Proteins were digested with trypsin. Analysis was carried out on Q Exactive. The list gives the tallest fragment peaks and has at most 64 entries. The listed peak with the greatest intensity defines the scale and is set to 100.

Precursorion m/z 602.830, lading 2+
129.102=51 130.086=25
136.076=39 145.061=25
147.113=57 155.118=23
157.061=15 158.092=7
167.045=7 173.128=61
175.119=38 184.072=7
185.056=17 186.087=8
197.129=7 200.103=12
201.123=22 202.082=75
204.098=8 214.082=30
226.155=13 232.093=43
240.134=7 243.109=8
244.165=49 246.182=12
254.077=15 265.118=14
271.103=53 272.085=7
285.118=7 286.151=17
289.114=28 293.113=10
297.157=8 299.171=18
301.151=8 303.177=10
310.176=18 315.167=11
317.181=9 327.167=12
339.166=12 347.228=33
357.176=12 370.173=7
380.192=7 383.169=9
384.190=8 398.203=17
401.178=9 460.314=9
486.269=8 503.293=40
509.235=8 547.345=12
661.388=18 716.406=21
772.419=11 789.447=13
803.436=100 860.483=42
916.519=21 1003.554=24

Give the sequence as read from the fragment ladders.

The neutral mass of the precursor (m/z 602.830, 2+) is 1203.645 Da.

Reading the y ions from the C-terminus, with water plus a proton (19.018) as the start:
y1 147.113: +128.095 = K
y2 246.182: +99.069 = V
y3 347.228: +101.046 = T
y4 460.314: +113.086 = L/I
y5 547.345: +87.031 = S
y6 661.388: +114.043 = N
y7 789.447: +128.059 = Q
y8 860.483: +71.036 = A
MH+ minus the last y ion: 344.17 = a stretch of undetermined residues

From the N-terminus, the b series, with one proton (1.007) as its origin:
b2 145.061: +144.054 = a gap, perhaps G + S
b3 232.093: +87.032 = S

Joining the ladders at b 232.093 and y 860.483: 113.08 = L/I

That gives (144.054 Da)SLAQNSLTVK; these steps do not settle the rest. Mass does not tell L from I, so L stands for either.

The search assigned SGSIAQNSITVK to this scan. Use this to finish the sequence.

144.054 = SG (calculated 144.053)
The whole peptide comes to 1203.646 Da, against 1203.645 measured.

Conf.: 0.99
Annotated peaks: y1-H2O+ at 129.102; y1-NH3+ at 130.086; b2+ at 145.061; y1+ at 147.113; a3+ at 204.098; b3-H2O+ at 214.082; b3+ at 232.093; y2+ at 246.182; internal NSI-H2O at 297.157; internal NSI at 315.167; b4-H2O+ at 327.167; y3+ at 347.228; b5-H2O+ at 398.203; internal AQNS at 401.178; y4+ at 460.314; y5+ at 547.345; y6+ at 661.388; y7-NH3+ at 772.419; y7+ at 789.447; y8+ at 860.483